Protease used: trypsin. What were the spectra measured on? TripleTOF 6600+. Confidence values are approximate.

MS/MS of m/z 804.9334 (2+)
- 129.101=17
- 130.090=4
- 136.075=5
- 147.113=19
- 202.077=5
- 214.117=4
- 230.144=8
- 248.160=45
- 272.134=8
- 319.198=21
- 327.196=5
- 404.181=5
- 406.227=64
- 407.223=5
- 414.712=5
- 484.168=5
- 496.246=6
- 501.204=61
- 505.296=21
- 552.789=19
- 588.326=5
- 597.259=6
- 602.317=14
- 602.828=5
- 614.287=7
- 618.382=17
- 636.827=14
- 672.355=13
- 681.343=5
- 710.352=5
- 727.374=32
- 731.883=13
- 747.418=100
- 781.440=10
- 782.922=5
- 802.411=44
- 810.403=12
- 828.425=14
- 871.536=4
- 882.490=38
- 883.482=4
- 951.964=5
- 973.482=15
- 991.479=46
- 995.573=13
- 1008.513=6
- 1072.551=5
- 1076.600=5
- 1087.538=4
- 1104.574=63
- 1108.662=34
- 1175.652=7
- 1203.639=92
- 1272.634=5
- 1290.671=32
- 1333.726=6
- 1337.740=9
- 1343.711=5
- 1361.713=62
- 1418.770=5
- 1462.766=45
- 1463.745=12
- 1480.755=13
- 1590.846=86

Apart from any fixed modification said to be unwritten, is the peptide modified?
No modification to report.

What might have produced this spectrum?
DRNDLITYLVSATK
Confidence in the match: 99%
Close rivals: none

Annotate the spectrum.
[(129.10, "y_1-H2O"), (136.08, "imm(Y)"), (147.11, "y_1"), (248.16, "y_2"), (272.13, "b_2"), (319.20, "y_3"), (406.23, "y_4"), (414.71, "b_7 2+"), (496.25, "b_8 2+"), (501.20, "b_4"), (505.30, "y_5"), (552.79, "b_9 2+"), (597.26, "b_5-NH3"), (602.32, "b_10 2+"), (614.29, "b_5"), (618.38, "y_6"), (636.83, "b_11-H2O 2+"), (672.36, "b_12-H2O 2+"), (681.34, "b_12 2+"), (710.35, "b_6-NH3"), (727.37, "b_6"), (731.88, "b_13 2+"), (747.42, "y_13 2+"), (781.44, "y_7"), (810.40, "b_7-H2O"), (828.43, "b_7"), (882.49, "y_8"), (973.48, "b_8-H2O"), (991.48, "b_8"), (995.57, "y_9"), (1087.54, "b_9-NH3"), (1104.57, "b_9"), (1108.66, "y_10"), (1203.64, "b_10"), (1272.63, "b_11-H2O"), (1290.67, "b_11"), (1337.74, "y_12"), (1343.71, "b_12-H2O"), (1361.71, "b_12"), (1462.77, "b_13")]

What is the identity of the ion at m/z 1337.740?
m/z 1337.740 is labelled y_12, which refers to the last 12 residues (NDLITYLVSATK), charge 1+.

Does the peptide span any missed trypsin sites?
The number of missed sites is 1: after R2.